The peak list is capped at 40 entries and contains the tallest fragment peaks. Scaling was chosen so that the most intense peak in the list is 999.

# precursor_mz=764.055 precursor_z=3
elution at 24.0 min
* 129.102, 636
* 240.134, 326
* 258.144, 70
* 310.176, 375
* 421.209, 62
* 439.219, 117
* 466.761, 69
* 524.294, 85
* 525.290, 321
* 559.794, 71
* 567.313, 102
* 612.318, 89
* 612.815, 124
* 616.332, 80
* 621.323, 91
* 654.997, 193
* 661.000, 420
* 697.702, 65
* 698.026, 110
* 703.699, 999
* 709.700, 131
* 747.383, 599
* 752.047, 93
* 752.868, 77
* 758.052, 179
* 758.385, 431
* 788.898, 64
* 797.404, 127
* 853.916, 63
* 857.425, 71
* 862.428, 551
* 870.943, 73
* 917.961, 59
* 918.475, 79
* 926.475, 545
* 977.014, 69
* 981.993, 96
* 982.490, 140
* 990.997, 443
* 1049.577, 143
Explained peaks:
| m/z | ion |
|---|---|
| 240.134 | EK-H2O internal |
| 258.144 | EK internal |
| 310.176 | y2 |
| 421.209 | y3-H2O |
| 439.219 | y3 |
| 466.761 | b7 2+ |
| 559.794 | b9 2+ |
| 567.313 | y4 |
| 616.332 | b10 2+ |
| 747.383 | b12 2+ |
| 758.052 | prec-H2O 3+ |
| 758.385 | prec-NH3 3+ |
| 788.898 | b13-H2O 2+ |
| 797.404 | y6 |
| 853.916 | b14-NH3 2+ |
| 862.428 | b14 2+ |
| 917.961 | b15-NH3 2+ |
| 926.475 | b15 2+ |
| 981.993 | b16-H2O 2+ |
| 982.490 | b16-NH3 2+ |
| 990.997 | b16 2+ |
Possible identities:
#1 RKPRHQEGEIFDTEKEKY [good, 90%]
Molecular formula: C100H156N30O32
Calculated monoisotopic mass: 2289.1502 Da
Intensity explained: 54%
Bonds covered: 7 of 17
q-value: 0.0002
Source protein: Large ribosomal subunit protein eL6 (RPL6, Q02878)
Protein's organism: Homo sapiens

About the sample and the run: The biological source of the sample is Homo sapiens. Experimental condition: strain: HEK 293T; extract: chymotrypsin digest. Protease: chymotrypsin. Data were collected with HCD fragmentation on Q Exactive.